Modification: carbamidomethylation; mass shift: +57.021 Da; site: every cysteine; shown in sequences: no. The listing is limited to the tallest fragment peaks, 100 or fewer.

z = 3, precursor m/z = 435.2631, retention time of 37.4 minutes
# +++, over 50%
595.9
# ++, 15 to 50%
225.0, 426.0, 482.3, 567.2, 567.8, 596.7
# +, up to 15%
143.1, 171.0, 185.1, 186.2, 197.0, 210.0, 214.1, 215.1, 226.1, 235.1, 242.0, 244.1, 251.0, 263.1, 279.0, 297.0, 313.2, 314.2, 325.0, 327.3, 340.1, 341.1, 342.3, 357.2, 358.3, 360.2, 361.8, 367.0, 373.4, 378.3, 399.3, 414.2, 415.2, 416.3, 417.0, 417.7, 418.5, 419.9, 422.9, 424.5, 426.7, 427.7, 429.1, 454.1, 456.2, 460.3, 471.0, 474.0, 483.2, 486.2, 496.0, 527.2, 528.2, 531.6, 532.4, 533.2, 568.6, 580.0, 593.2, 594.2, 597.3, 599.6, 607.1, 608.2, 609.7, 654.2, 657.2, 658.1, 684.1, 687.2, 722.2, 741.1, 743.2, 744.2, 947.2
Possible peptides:
- LGAVLQHEVIPK, 0.99
PTMs: none
Formula: C60H102N16O16
Calculated mass: 1302.7660 Da
Cleavages seen: 7 of 11
Neutral mass: 1302.767 Da
Stretches of unproven order: A3-V4, H7-V9, P11-K12
Marked peaks: 595.9 -> y11^2 | 567.2 -> y10^2 | 482.3 -> y8^2 | 426.0 -> y7^2 | 171.0 -> b2 | 244.1 -> y2 | 357.2 -> y3 | 361.8 -> y6^2 | 214.1 -> a3

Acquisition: The digest was prepared with trypsin. The fragmentation method was CID. MS2 resolution: low (0.5 m/z tolerance).